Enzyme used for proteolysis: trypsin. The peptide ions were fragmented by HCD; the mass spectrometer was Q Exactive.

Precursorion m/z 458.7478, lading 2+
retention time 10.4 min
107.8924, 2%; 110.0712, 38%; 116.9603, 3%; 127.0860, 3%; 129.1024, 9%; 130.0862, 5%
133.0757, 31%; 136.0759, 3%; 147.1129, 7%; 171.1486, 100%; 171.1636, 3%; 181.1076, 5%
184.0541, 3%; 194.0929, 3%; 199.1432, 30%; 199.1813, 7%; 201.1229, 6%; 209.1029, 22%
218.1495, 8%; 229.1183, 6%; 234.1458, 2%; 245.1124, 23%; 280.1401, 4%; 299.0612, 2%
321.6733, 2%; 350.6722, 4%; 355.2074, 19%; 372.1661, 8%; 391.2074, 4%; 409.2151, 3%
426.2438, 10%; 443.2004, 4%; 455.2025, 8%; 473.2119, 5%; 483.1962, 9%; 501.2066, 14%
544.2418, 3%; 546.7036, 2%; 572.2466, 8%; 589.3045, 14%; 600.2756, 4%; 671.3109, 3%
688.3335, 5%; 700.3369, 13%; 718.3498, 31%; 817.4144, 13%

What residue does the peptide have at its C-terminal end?
K = lysine.

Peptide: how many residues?
Length: 8 residues.

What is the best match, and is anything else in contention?
1. VVEYAHAK (confident, 99%)

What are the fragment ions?
Imm-H (110.0712), y1-H2O (129.1024), y1-NH3 (130.0862), Imm-Y (136.0759), y1 (147.1129), a2 (171.1486), internal AH-CO (181.1076), b2 (199.1432), y2-NH3 (201.1229), internal AH (209.1029), y2 (218.1495), internal VE (229.1183), internal AHA (280.1401), y6-H2O++ (350.6722), y3 (355.2074), internal YAH (372.1661), y7++ (409.2151), y4 (426.2438), internal YAHA (443.2004), internal EYAH (501.2066), y5 (589.3045), y6-H2O (700.3369), y6 (718.3498), y7 (817.4144)

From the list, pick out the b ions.
b2.

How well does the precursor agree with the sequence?
With a calculated m/z of 458.7480, the error comes to -0.4 ppm.

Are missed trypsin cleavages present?
None.